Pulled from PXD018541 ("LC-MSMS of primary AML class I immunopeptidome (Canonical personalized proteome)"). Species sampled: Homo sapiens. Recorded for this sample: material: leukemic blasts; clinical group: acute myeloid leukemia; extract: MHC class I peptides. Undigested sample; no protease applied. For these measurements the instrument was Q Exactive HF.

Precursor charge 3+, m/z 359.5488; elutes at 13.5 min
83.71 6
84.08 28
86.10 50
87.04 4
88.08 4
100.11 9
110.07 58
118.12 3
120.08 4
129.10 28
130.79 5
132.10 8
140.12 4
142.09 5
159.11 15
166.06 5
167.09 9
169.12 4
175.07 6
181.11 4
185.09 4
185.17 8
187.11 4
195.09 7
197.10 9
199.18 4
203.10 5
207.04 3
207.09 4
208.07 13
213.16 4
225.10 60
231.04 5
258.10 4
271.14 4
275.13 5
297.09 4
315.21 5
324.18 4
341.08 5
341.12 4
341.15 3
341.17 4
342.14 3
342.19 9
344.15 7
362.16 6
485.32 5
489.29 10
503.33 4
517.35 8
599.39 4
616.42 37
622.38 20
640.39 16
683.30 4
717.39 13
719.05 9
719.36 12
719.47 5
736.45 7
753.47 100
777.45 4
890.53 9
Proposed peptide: VSHHVRTKL (confident)
Modified residues: none
Molecular formula: C47H81N17O12
Calculated mass: 1075.6251 Da
Error: -0.5 ppm
Explained intensity: 60%
Backbone bonds with an ion: 6 of 8
Peak assignments: y1 (132.10) | y4 (517.35) | y5 (616.42) | y6 (753.47) | y7 (890.53) | y8++ (489.29) | b2 (187.11) | y5-NH3 (599.39) | y6-NH3 (736.45) | a2 (159.11) | int. SH-CO (197.10) | int. SH-H2O (207.09) | int. SH (225.10) | int. HH (275.13) | int. SHH-H2O (344.15) | int. SHH (362.16) | int. VRTK (485.32) | imm K-NH3 (84.08) | imm L/I (86.10) | imm H (110.07)